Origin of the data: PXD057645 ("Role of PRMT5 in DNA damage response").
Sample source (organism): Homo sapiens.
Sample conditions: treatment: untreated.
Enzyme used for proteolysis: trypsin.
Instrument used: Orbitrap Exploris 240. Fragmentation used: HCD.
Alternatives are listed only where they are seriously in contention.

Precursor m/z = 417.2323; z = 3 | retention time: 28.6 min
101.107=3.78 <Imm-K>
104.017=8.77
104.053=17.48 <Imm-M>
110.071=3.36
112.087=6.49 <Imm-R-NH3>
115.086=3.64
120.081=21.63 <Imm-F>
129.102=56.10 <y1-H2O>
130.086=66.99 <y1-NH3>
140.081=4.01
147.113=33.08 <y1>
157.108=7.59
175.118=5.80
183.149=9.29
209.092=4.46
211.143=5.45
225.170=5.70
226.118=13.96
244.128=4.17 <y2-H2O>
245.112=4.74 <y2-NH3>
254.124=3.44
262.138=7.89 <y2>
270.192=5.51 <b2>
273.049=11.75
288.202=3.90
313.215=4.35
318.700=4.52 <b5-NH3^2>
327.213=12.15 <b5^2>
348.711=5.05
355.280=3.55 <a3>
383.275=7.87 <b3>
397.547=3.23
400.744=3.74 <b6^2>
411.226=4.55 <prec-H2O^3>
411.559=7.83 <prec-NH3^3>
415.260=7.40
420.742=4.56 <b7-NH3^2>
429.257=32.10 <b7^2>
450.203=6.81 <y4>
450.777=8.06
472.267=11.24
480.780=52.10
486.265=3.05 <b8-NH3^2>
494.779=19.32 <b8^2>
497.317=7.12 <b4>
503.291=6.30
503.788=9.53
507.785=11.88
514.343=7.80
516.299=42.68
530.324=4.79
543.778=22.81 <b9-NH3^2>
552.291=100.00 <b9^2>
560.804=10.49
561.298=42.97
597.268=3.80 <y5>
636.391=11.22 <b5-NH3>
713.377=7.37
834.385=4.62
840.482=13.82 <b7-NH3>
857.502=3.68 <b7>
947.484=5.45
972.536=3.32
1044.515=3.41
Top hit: RLLNRFGMDK, probability 0.99
Chemical formula: C54H92N18O14S
Calculated monoisotopic mass: 1248.6761 Da
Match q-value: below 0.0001
Neutral mass: 1248.675 Da